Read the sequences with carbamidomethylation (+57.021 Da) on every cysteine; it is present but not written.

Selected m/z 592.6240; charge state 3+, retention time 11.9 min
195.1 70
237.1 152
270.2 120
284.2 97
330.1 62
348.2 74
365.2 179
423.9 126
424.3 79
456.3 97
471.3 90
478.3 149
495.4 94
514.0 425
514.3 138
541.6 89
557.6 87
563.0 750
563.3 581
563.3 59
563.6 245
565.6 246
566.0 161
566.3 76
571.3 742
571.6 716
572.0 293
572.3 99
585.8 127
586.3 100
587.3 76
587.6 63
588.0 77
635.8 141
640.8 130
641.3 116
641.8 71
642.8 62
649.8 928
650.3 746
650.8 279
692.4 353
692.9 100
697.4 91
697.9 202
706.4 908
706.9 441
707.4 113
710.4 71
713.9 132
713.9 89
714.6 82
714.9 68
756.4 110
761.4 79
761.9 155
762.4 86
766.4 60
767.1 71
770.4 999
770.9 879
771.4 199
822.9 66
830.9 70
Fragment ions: {"237.1": "y2", "365.2": "y3", "478.3": "y4", "270.2": "b2", "495.4": "b4", "585.8": "b10^2", "649.8": "b11^2", "706.4": "b12^2", "770.4": "b13^2", "563.3": "b14^3", "348.2": "y3-NH3", "761.4": "b13-H2O^2"}
Likeliest peptide: RLPKNETDESQIQM[Oxidation]A (99%)
Modifications: oxidation on M14
Chemical formula: C72H122N22O28S
Theoretical neutral mass: 1774.8520 Da
Precursor mass error: -1.0 ppm
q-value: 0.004
From protein: Complexin-3 (CPLX3, Q8WVH0)
Protein positions: 81-95
Taxon: Homo sapiens
Precursor neutral mass: 1774.850 Da
Peptide ends: one end was not made by the enzyme
Residues whose order the peaks leave open: R1-L2, P3-K4, N5-S10

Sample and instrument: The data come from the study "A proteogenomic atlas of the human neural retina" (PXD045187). organism=Homo sapiens. The sample: material: neural retina; clinical group: healthy (no visual impairment). Digestion enzyme: chymotrypsin. Spectra from timsTOF Pro 2. MS2 resolution: low (0.5 m/z tolerance).